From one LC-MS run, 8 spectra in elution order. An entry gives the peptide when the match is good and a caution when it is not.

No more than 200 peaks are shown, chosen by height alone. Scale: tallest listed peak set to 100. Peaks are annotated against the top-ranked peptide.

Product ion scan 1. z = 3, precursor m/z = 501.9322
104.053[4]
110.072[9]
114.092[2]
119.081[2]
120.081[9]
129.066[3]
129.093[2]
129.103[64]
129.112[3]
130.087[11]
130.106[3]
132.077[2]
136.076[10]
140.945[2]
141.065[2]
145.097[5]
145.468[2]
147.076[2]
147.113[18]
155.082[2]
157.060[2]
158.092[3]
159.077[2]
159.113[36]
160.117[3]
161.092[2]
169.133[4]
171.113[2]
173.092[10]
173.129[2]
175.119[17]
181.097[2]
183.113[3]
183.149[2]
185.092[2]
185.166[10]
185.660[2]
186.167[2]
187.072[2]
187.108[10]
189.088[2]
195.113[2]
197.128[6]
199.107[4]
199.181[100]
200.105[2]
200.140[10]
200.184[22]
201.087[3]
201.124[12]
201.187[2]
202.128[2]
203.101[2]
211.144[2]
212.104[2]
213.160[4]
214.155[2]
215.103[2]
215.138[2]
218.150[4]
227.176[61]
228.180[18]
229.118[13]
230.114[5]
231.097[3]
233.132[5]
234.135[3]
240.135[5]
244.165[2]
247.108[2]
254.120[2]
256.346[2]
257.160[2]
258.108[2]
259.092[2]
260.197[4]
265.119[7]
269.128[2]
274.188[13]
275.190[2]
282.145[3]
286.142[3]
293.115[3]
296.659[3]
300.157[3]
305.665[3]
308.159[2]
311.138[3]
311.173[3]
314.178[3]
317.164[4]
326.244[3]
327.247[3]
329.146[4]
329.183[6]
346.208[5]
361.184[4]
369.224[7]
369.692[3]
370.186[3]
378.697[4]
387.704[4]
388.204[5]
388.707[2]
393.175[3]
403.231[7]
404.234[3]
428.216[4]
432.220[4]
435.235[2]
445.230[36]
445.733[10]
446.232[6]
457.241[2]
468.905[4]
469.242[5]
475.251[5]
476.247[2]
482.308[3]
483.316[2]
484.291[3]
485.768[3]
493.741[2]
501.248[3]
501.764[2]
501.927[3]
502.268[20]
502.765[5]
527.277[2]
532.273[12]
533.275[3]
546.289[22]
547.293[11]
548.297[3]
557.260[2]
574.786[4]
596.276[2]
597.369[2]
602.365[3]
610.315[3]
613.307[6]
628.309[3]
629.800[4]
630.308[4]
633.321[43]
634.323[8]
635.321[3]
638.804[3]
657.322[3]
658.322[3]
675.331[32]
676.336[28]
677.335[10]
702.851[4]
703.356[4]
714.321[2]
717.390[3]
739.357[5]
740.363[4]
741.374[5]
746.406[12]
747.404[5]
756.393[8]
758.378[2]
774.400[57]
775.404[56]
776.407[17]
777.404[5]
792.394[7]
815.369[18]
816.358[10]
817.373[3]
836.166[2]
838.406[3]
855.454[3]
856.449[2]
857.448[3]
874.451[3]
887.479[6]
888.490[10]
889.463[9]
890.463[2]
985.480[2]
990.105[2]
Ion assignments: y(1)-H2O 129.103, y(1)-NH3 130.087, y(1)-H2O M+1 130.106, b(2)-H2O 141.065, y(1) 147.113, b(2) 159.077, y(2)-H2O 200.140, y(2)-NH3 201.124, y(2)-NH3 M+1 202.128, b(3)-H2O 212.104, y(2) 218.150, b(3) 230.114, y(6)-H2O++ 308.159, y(6)++ 317.164, y(3)-NH3 329.183, y(3) 346.208, y(4)-H2O 457.241, y(4) 475.251, y(5) 546.289, y(5) M+1 547.293, y(5) M+2 548.297, y(6) 633.321, y(6) M+1 634.323, y(6) M+2 635.321, y(7) 746.406, y(7) M+1 747.404
Candidates: {"ASASAQPAALSAEQAK with an M+3 precursor": "confident, 98%"}
Modified residues: none
Matched intensity: 20%
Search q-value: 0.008
Source protein: Protein C10 (Grcc10, O35127)
Taxon: Mus musculus

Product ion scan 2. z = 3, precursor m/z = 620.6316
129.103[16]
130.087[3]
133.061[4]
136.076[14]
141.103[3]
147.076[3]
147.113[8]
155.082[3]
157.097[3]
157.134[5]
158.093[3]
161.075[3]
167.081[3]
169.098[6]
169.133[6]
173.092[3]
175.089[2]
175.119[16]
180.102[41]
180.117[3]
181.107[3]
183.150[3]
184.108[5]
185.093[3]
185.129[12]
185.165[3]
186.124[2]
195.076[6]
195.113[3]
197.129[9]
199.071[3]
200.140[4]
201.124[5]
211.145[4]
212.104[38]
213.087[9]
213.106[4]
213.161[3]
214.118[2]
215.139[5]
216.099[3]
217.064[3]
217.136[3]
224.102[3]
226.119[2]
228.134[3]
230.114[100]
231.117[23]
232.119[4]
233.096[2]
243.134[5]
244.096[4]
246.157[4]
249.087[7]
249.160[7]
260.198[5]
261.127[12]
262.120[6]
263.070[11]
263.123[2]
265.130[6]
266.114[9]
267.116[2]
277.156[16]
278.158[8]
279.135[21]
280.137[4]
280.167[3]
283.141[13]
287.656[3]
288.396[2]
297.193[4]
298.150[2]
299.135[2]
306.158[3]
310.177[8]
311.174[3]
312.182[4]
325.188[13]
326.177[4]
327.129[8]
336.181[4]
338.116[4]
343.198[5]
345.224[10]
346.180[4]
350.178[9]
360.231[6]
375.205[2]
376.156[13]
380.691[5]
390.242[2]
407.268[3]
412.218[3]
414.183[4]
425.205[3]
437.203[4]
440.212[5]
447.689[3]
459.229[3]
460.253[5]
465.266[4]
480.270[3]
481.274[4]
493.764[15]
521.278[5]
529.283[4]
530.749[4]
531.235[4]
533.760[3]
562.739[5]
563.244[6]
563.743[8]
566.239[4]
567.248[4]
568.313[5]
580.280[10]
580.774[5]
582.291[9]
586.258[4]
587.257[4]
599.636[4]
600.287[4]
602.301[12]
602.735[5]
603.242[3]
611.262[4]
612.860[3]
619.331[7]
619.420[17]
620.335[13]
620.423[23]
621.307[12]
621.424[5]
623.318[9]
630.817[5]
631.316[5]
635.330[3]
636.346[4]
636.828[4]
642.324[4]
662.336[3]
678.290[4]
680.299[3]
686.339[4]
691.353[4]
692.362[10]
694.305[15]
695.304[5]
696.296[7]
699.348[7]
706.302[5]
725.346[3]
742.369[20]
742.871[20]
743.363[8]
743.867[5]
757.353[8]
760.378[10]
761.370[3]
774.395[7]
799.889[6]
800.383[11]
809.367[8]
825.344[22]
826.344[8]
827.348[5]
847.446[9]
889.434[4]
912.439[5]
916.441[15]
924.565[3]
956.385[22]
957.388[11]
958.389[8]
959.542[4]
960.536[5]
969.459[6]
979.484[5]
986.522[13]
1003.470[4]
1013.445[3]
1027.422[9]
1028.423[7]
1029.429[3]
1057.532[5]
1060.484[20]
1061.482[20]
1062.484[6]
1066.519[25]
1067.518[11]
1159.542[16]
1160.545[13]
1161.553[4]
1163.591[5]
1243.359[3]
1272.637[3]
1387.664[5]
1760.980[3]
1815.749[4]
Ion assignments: imm(Y) 136.076, y(1)-NH3 158.093, y(1) 175.119, b(2)-CH4SO 197.129, y(2) 246.157, b(2) 261.127, y(3) 345.224, b(3) 376.156, y(6)++ 380.691, y(4) 460.253, y(9)++ 530.749, y(10)++ 580.280, b(5) 587.257, y(5) 623.318, y(11)++ 636.828, y(13)++ 742.369, y(13)++ M+1 742.871, y(6) 760.378, y(14)++ 799.889, y(8) 1003.470, y(9) 1060.484, y(9) M+1 1061.482, y(9) M+2 1062.484, y(10) 1159.542, y(10) M+1 1160.545, y(10) M+2 1161.553, y(11) 1272.637
Candidates: {"IM[Oxidation]DPNIVGNEHYDVAR with an M+1 precursor": "fairly confident, 85%", "other": "doubtful, 15%"}
Modified residues: oxidation on M2
Matched intensity: 18%
Source protein: ATP synthase F(1) complex catalytic subunit beta, mitochondrial (Atp5f1b, P56480)
Taxon: Mus musculus

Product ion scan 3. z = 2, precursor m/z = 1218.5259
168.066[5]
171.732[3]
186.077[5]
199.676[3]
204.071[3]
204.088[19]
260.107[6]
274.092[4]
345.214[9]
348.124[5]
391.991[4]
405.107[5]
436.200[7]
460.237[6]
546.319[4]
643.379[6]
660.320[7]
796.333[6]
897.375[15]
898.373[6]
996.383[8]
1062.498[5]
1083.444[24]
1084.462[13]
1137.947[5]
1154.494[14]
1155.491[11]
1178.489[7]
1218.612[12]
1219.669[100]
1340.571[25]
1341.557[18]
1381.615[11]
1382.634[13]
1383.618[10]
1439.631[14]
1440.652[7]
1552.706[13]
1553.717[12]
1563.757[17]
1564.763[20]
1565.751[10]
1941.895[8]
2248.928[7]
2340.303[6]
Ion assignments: y(3) 345.214, b(3) 348.124, y(4) 460.237, y(6) 660.320, b(8) 996.383, y(11) 1340.571, y(12) 1439.631, y(13) 1552.706, y(13) M+1 1553.717
Candidates: {"MSEM[Oxidation]C[Carbamidomethyl]EVLVYDSWEAEDPTK with an M+1 precursor": "fairly confident, 90%"}
Modified residues: oxidation on M4 and carbamidomethylation on C5
Matched intensity: 19%
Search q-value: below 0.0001
Source protein: NADH dehydrogenase [ubiquinone] 1 alpha subcomplex subunit 10, mitochondrial (Ndufa10, Q99LC3)
Taxon: Mus musculus

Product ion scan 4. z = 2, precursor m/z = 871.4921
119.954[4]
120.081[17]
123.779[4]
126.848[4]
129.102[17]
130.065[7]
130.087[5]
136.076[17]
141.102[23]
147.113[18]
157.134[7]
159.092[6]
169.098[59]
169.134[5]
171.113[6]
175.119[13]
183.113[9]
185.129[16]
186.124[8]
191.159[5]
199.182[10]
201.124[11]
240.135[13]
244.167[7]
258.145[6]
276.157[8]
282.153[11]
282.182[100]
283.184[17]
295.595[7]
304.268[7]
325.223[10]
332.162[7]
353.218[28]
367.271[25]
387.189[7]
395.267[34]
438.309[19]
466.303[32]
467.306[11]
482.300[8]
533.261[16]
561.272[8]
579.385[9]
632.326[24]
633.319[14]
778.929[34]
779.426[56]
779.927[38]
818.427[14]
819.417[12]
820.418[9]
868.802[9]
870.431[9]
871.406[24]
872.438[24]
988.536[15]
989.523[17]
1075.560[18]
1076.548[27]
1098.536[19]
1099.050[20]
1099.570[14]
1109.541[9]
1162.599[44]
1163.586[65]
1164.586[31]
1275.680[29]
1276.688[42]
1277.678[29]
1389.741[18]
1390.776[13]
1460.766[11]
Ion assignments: y(1)-H2O 129.102, y(1)-NH3 130.087, y(1) 147.113, a(2) 157.134, b(2) 185.129, int APA 240.135, y(2)-H2O 258.145, y(2) 276.157, b(3) 282.182, b(3) M+1 283.184, a(4) 325.223, b(4) 353.218, y(3)-NH3 387.189, int PALI 395.267, a(5) 438.309, b(5) 466.303, b(5) M+1 467.306, int PALIS 482.300, y(4) 533.261, b(6) 579.385, y(5) 632.326, y(15)++ 778.929, y(15)++ M+1 779.426, y(15)++ M+2 779.927, y(7) 818.427, y(9) 988.536, y(10) 1075.560, y(11) 1162.599, y(12) 1275.680, y(12) M+1 1276.688
Candidates: {"IAPALISSGISVVEQEK with an M+1 precursor": "fairly confident, 90%"}
Modified residues: none
Matched intensity: 52%
Source protein: Gamma-enolase (Eno2, P17183)
Taxon: Mus musculus

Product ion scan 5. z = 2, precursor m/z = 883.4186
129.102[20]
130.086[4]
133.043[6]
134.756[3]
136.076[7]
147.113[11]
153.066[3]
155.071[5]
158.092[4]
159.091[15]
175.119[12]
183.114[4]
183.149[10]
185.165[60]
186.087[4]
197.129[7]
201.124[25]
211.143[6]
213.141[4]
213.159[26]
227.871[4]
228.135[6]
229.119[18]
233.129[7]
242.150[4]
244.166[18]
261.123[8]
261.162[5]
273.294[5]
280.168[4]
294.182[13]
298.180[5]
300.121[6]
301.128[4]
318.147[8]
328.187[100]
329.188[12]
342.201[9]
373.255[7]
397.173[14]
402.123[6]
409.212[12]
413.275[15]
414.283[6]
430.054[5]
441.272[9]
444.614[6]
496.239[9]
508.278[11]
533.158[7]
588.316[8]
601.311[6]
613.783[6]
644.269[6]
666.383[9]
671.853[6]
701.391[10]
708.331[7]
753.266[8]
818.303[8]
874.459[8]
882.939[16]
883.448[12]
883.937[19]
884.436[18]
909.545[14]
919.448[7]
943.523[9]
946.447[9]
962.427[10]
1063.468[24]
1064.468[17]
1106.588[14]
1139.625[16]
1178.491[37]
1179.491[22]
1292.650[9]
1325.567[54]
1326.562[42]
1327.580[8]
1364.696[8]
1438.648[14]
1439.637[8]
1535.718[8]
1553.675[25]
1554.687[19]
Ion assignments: y(1)-H2O 129.102, y(1)-NH3 130.086, y(1) 147.113, a(2) 185.165, int ID-CO 201.124, b(2) 213.159, int ID 229.119, int IF 261.162, y(2) 294.182, b(3) 328.187, b(3) M+1 329.188, int IDI 342.201, y(3) 409.212, a(4) 413.275, b(4) 441.272, y(4) 508.278, y(9) 962.427, y(10) 1063.468, y(10) M+1 1064.468, y(11) 1178.491, y(11) M+1 1179.491, y(12) 1325.567, y(12) M+1 1326.562, y(13) 1438.648, y(14) 1553.675, y(14) M+1 1554.687
Candidates: {"VIDIFDTD[Dehydrated]GNGEVDFK": "tentative, 50%", "VIDIFDTDGNGE[Dehydrated]VDFK": "doubtful, 35%", "other": "doubtful, 15%"}
Source protein: Calcineurin subunit B type 1 (Ppp3r1, Q63810)
Taxon: Mus musculus

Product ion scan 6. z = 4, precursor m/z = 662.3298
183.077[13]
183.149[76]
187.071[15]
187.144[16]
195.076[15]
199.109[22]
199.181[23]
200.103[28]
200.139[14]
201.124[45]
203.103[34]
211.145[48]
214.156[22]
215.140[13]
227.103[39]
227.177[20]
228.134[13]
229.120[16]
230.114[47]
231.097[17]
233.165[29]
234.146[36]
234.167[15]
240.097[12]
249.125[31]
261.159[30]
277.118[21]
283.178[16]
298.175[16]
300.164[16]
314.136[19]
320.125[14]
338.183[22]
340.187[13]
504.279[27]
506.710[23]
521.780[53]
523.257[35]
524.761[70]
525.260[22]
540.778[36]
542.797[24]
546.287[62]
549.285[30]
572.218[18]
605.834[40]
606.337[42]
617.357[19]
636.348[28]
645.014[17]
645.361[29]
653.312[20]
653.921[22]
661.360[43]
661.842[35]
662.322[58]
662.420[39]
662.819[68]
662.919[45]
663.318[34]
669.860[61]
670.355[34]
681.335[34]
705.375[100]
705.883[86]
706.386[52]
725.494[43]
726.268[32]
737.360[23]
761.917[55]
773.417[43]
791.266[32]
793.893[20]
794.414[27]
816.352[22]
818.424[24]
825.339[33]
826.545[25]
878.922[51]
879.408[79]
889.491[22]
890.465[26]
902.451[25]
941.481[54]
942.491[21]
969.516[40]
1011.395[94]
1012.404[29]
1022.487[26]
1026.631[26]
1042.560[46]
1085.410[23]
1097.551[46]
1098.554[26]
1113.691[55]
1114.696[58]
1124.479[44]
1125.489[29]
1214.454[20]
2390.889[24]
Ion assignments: y(7)+++ 300.164, y(4) 504.279, y(9)-NH3++ 540.778, y(9)++ 549.285, y(10)++ 605.834, y(10)++ M+1 606.337, y(5) 617.357, y(11)++ 669.860, y(12)++ 705.375, y(12)++ M+1 705.883, y(12)++ M+2 706.386, b(6) 726.268, y(13)++ 761.917, y(6)-NH3 794.414, b(7) 825.339, y(8) 969.516, b(9) 1011.395, b(9) M+1 1012.404, y(9) 1097.551, y(9) M+1 1098.554, b(10) 1124.479, b(10) M+1 1125.489
Candidates: {"SNHEEEVADLLAQIQASH[Carbamidomethyl]ITVER": "leaning, 75%", "other": "doubtful, 25%"}

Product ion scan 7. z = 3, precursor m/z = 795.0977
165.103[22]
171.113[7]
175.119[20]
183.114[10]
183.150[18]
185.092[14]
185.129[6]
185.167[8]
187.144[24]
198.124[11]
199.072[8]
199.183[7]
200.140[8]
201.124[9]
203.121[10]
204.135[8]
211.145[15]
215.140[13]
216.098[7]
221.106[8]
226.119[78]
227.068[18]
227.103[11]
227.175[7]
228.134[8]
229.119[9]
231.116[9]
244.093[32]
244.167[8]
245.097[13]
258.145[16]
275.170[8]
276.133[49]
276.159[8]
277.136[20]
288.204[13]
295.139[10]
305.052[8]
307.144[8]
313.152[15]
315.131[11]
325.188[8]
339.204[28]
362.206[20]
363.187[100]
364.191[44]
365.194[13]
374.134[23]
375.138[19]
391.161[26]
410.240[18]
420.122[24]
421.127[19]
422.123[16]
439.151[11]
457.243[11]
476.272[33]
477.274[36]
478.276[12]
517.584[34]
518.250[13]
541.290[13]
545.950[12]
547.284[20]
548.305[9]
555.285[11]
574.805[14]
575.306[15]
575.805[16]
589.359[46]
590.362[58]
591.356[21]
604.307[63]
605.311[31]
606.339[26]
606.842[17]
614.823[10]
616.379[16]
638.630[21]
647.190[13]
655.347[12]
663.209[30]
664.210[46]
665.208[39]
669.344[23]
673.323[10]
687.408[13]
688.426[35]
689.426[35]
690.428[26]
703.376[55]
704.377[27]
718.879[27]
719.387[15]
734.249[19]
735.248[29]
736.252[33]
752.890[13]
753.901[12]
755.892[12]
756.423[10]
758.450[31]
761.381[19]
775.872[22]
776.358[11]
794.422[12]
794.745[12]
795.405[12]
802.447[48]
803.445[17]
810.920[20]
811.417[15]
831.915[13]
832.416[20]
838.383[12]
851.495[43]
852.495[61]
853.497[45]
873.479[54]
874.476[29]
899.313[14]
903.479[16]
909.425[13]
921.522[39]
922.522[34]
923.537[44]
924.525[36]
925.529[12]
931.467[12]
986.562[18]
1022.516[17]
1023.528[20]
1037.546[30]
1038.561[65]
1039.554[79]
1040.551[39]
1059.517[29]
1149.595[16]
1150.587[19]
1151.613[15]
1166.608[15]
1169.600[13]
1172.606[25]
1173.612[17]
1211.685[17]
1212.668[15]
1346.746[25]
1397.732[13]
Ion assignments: y(2) 204.135, a(3) 244.167, y(3)-NH3 258.145, y(3) 275.170, y(4) 362.206, b(5) 457.243, y(6) 547.284, y(7) 604.307, y(7) M+1 605.311, y(13)++ 606.339, y(13)++ M+1 606.842, y(8) 703.376, y(8) M+1 704.377, y(9) 802.447, y(9) M+1 803.445, y(10) 873.479, y(10) M+1 874.476, y(11) 986.562, b(10) 1059.517, b(11) 1172.606, b(11) M+1 1173.612, y(13) 1211.685, b(13) 1397.732
Candidates: {"SALGQSC[Carbamidomethyl]LLELPQIAVVGGQSAGK": "fairly confident, 90%"}
Modified residues: carbamidomethylation on C7
Mass error: +5.7 ppm
Matched intensity: 18%
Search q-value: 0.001
Source protein: Dynamin-3 (Dnm3, Q8BZ98)
Taxon: Mus musculus

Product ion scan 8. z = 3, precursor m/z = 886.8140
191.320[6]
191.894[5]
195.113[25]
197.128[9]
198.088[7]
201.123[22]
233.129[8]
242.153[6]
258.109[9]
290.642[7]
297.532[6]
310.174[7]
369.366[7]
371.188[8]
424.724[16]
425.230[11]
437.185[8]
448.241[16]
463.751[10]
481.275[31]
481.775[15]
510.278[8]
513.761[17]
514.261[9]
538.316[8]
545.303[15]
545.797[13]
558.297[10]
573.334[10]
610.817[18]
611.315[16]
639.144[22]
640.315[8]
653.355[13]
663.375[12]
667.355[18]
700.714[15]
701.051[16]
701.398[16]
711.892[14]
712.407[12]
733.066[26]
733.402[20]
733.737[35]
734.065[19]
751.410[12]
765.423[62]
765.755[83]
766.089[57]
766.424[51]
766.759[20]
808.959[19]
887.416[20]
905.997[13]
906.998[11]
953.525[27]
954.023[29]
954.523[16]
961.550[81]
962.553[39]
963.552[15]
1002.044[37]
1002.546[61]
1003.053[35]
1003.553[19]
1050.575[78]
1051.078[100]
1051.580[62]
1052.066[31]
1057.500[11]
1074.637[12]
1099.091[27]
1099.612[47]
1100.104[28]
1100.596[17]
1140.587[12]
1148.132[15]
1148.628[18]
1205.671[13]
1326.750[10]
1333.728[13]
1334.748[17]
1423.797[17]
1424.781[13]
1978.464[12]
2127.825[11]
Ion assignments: b(2) 201.123, y(8)++ 481.275, y(8)++ M+1 481.775, b(5) 558.297, y(6) 751.410, y(20)+++ 765.423, y(20)+++ M+1 765.755, y(20)+++ M+2 766.089, y(20)+++ M+3 766.424, y(16)++ 953.525, y(16)++ M+1 954.023, y(16)++ M+2 954.523, y(8) 961.550, y(8) M+1 962.553, y(8) M+2 963.552, y(17)++ 1002.044, y(17)++ M+1 1002.546, y(17)++ M+2 1003.053, y(17)++ M+3 1003.553, y(18)++ 1050.575, y(18)++ M+1 1051.078, y(18)++ M+2 1051.580, y(9) 1074.637, y(19)++ 1099.091, y(10) 1205.671, y(11) 1333.728
Candidates: {"SLYPPPPPPQHLQMLPLQLSTFR with an M+1 precursor": "fairly confident, 85%", "other": "doubtful, 15%"}
Modified residues: none
Matched intensity: 54%
Source protein: Metabotropic glutamate receptor 1 (Grm1, P97772)
Taxon: Mus musculus

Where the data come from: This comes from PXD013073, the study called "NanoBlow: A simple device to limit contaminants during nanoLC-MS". The specimen is from Mus musculus. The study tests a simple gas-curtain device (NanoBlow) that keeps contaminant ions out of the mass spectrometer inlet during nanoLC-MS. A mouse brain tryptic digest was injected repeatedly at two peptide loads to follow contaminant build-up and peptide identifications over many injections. Sample conditions: material: brain tryptic digest; dose: 100 ng peptide injected. Protease for the digest: trypsin. Setup: Q Exactive, HCD.